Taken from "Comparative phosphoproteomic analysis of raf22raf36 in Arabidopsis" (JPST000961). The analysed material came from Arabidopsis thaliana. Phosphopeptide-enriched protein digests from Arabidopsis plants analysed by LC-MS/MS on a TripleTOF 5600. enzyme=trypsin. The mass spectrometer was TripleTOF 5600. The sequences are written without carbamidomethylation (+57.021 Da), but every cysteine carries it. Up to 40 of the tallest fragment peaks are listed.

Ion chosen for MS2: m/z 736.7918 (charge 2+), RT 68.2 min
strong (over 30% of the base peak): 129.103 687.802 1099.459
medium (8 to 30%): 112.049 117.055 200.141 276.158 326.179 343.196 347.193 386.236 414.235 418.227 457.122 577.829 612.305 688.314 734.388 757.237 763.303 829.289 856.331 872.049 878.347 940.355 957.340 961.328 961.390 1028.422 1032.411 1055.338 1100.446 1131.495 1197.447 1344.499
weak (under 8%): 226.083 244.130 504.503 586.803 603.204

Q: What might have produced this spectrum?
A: KDVAT(+79.97)DDDDAAKE (99%)

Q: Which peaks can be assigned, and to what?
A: internal-AK = 200.141; b(2) = 244.130; y(2) = 276.158; b(3) = 343.196; y(3) = 347.193; b(4) = 414.235; y(4) = 418.227; b(6)-98 = 612.305; parent-98^2+ = 687.802; y(7) = 763.303; y(8) = 878.347; y(9)-98 = 961.390; b(10)-98 = 1028.422; y(10)-98 = 1032.411; b(9) = 1055.338; b(11)-98 = 1099.459; y(11)-98 = 1131.495; b(11) = 1197.447; y(12) = 1344.499

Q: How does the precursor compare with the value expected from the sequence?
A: Taking 736.7931 as the calculated m/z, the error equals -1.7 ppm.

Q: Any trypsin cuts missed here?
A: Total missed: 2 (after K1 and K12).